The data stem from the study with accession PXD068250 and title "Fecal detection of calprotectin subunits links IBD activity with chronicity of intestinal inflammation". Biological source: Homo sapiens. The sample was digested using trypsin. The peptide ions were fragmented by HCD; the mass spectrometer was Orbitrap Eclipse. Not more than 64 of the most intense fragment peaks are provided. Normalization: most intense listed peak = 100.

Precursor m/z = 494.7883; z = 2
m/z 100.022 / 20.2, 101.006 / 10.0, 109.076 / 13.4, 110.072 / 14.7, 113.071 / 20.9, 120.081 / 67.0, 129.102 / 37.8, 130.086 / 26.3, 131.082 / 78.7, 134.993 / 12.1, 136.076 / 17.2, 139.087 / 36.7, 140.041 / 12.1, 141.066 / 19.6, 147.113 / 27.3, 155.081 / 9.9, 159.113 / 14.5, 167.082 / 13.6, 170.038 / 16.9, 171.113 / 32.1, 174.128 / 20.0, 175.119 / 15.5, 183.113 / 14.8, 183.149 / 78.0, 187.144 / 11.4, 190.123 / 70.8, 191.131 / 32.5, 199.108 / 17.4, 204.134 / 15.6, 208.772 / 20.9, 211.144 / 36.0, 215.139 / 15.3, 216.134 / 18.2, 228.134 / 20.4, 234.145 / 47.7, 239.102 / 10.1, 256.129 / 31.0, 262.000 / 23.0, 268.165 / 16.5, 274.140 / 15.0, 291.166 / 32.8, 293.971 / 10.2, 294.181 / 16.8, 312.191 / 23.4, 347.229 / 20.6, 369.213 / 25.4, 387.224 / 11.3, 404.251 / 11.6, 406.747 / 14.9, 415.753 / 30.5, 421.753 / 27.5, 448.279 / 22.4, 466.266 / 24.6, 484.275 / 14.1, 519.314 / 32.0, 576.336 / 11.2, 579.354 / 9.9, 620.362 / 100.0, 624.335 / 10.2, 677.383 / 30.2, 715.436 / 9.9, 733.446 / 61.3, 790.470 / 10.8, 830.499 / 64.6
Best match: (cam)-TPLTATLSK, probability 80%; something else, probability 20%
Interpreted peaks: 129.102 (y1-H2O+), 130.086 (y1-NH3+), 131.082 (a1+), 147.113 (y1+), 216.134 (y2-H2O+), 228.134 (a2+), 234.145 (y2+), 256.129 (b2+), 274.140 (int. TAT), 294.181 (int. PLT-H2O), 312.191 (int. PLT), 347.229 (y3+), 369.213 (b3+), 387.224 (int. LTAT), 406.747 (y8-H2O++), 415.753 (y8++), 448.279 (y4+), 484.275 (int. PLTAT), 519.314 (y5+), 620.362 (y6+), 624.335 (b6-H2O+), 715.436 (y7-H2O+), 733.446 (y7+), 830.499 (y8+)